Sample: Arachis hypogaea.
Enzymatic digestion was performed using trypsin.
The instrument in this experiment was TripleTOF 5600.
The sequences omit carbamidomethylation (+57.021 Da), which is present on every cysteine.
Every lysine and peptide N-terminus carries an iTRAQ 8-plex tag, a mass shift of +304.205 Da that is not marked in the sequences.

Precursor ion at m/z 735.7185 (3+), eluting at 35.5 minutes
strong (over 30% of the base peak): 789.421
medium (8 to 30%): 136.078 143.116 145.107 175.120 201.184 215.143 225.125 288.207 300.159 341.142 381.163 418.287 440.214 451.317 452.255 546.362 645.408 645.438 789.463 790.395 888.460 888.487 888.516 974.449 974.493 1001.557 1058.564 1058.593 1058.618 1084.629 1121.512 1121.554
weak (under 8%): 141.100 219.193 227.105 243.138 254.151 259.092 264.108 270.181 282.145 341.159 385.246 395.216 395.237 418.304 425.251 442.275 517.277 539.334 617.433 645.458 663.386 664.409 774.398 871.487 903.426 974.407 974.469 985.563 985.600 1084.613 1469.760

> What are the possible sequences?
* LQVPENVFAEEQNDLR: confident

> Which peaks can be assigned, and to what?
  175.120 y1+
  288.207 y2+
  517.277 y4+
  903.426 y7+
  974.449 y8+
  1121.512 y9+
  418.304 b1+
  546.362 b2+
  645.438 b3+
  985.563 b6+
  1084.629 b7+
  617.433 a3+

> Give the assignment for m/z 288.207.
m/z 288.207 = y2+; the last 2 residues (LR), charge 1+.

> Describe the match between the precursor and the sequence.
We calculate m/z 735.7199, so the error is -2.0 ppm.

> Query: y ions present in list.
y1, y2, y4, y7, y8 and y9.